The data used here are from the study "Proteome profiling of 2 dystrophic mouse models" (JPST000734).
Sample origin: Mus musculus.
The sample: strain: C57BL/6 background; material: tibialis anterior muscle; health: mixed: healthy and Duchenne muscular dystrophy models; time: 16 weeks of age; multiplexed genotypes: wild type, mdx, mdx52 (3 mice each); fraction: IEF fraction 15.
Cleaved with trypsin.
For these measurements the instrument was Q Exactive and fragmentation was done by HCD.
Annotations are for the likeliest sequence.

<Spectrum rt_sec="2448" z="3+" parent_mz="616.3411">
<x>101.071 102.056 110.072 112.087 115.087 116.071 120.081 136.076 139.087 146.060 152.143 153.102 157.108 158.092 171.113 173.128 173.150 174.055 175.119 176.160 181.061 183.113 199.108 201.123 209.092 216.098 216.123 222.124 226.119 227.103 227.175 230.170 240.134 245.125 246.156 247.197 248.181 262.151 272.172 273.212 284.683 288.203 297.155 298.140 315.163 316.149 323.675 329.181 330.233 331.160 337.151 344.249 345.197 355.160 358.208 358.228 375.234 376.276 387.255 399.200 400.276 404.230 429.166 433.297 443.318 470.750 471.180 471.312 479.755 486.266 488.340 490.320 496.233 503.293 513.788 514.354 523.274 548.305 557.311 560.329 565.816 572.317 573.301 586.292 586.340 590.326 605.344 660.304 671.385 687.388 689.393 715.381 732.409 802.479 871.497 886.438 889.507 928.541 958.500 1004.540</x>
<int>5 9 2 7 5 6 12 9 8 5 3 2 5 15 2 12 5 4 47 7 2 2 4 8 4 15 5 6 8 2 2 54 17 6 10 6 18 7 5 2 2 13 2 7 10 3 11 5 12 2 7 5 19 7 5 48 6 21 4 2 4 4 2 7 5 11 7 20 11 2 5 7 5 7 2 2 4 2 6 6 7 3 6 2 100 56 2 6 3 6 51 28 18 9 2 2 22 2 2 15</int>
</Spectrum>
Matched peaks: y1 +R = 175.119; y2 +S = 262.151; y3 +L = 375.234; y4 +Q = 503.293; y5 +S = 590.326; y6 +V = 689.393; y6++ = 345.197; y7 +L = 802.479; y8 +S = 889.507; y9 +D = 1004.540; b6 = 958.500; b6++ = 479.755; b7++ +S = 523.274; y1-H2O = 157.108; y1-NH3 = 158.092; y2-NH3 = 245.125; y3-NH3 = 358.208; y4-NH3 = 486.266; y5-H2O = 572.317; y5-NH3 = 573.301; y6-H2O = 671.385; y8-H2O = 871.497; b6-H2O++ = 470.750; a1 = 101.071; a3 = 329.181; DSL-H2O internal = 298.140; DSL internal = 316.149; imm E = 102.056; imm R-NH3 = 112.087; intact tag = 230.170
Candidate: QLDEK[+229.1629]DSLVSQLSR
Confidence: firm
Chemical formula: C75[13C]4H136N21[15N]O28
Matched intensity: 40%
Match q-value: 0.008
Source protein: Myosin-1 (Myh1, Q5SX40)
Location: 1297-1310
Residues the ladder does not order: Q1-K5